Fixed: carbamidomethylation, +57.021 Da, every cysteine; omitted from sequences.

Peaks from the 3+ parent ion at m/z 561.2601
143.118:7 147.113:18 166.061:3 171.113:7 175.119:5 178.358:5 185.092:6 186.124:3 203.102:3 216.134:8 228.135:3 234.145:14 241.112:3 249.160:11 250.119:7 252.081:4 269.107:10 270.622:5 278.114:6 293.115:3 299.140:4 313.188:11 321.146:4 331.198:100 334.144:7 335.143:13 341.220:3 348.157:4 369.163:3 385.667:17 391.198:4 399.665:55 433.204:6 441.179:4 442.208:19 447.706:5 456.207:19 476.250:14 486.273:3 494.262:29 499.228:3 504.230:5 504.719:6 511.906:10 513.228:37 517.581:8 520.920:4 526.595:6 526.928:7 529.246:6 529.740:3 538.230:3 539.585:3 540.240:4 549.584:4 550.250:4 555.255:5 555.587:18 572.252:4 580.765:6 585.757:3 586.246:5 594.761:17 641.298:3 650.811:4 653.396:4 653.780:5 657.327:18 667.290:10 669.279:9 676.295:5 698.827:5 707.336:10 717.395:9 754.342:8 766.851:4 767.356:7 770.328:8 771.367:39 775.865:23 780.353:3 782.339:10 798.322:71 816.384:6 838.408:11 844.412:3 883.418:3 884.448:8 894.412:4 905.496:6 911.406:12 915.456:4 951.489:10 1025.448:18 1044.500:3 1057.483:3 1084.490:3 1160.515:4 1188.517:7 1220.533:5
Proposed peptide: MHRDEEINYYPSK
Certainty: 0.99
Elemental formula: C73H108N20O24S; Precursor mass error: +1.1 ppm; Intensity explained: 71%; Measured neutral mass: 1680.758 Da; Peptide ends: one end was not made by the enzyme; Order taken from the database: R3-D4
Peak labels:
y1: 147.113
internal PS: 185.092
y2-H2O: 216.134
internal IN: 228.135
y2: 234.145
a2: 241.112
internal NY-CO: 250.119
b2: 269.107
b4^2: 270.622
internal NY: 278.114
y3-H2O: 313.188
y3: 331.198
b5^2: 335.143
internal YPS: 348.157
internal INY: 391.198
b6^2: 399.665
internal NYY: 441.179
b7^2: 456.207
y4-H2O: 476.250
y4: 494.262
b8-NH3^2: 504.719
b8^2: 513.228
y12^3: 517.581
internal NYYP: 538.230
b4: 540.240
p-H2O^3: 555.255
p-NH3^3: 555.587
b9-H2O^2: 585.757
b9-NH3^2: 586.246
b9^2: 594.761
y5: 657.327
b10-H2O^2: 667.290
b5: 669.279
b10^2: 676.295
y11-NH3^2: 698.827
y11^2: 707.336
y6-NH3: 754.342
y12-NH3^2: 767.356
a6: 770.328
y6: 771.367
y12^2: 775.865
b6: 798.322
y7: 884.448
b7: 911.406
b8: 1025.448
a9: 1160.515
b9: 1188.517

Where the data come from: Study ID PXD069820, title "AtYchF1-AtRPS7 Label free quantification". Organism of origin: Arabidopsis thaliana. Sample details: material: whole seedlings; time: 11 days old. Protease for the digest: trypsin. Setup: Orbitrap Fusion Lumos, HCD.